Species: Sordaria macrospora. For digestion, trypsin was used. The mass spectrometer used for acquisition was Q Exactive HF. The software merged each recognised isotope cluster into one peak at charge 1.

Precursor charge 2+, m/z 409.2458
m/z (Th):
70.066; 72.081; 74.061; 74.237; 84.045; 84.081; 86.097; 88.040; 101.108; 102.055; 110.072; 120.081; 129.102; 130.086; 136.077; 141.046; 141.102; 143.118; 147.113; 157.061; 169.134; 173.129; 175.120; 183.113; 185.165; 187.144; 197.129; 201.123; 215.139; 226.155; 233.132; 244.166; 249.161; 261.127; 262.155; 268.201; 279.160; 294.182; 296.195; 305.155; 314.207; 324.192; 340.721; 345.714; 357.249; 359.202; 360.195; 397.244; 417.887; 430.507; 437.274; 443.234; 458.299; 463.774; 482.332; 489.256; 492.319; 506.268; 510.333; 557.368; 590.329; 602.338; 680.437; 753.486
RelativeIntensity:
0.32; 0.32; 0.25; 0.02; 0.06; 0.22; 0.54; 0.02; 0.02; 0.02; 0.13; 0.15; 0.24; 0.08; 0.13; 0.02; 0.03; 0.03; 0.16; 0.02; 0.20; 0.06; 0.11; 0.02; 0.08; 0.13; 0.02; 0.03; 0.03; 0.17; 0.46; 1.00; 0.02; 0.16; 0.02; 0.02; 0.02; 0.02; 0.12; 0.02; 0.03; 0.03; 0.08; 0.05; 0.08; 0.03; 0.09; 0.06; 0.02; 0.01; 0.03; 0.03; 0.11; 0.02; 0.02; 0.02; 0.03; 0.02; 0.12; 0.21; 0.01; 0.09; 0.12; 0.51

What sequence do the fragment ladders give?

The precursor at m/z 409.2458, charge 2+, has a neutral mass of 816.477 Da.

y ions: C-terminus first, starting mass water plus a proton (19.018):
y1 147.113: +128.095 = K
y2 244.166: +97.053 = P
y3 357.249: +113.083 = L/I
y4 458.299: +101.050 = T
y5 557.368: +99.069 = V
Last y -> MH+ (whole peptide): 260.12 = a gap (could be L/I + M(+15.99), or P + Y, in either order)

For the b series, read from the N-terminus and start from a proton (1.007):
b2 261.127: +260.120 = a gap (could be L/I + M(+15.99), or P + Y, in either order)
b3 360.195: +99.068 = V

So far the sequence reads <gap 260.120>VTLPK, with masses in place of the unread parts. Read L as L or I.

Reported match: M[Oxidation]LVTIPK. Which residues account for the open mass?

260.120 Da is M[Oxidation]L, whose residues add up to 260.119.
Peptide mass: 816.478 Da (calculated).

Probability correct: 99%
Marked peaks:
147.113  y1 +K
244.166  y2 +P
357.249  y3 +I
458.299  y4 +T
557.368  y5 +V
261.127  b2 +M[Oxidation]L
360.195  b3 +V
129.102  y1-H2O
130.086  y1-NH3
226.155  y2-H2O
197.129  b2-CH4SO
296.195  b3-CH4SO
397.244  b4-CH4SO
443.234  b4-H2O
510.333  b5-CH4SO
233.132  a2
173.129  int VT-CO
183.113  int VT-H2O
187.144  int TI-CO
201.123  int VT
215.139  int TI
314.207  int LVT
70.066  Imm-P
72.081  Imm-V
74.061  Imm-T
84.081  Imm-K-NH3
86.097  Imm-L/I
101.108  Imm-K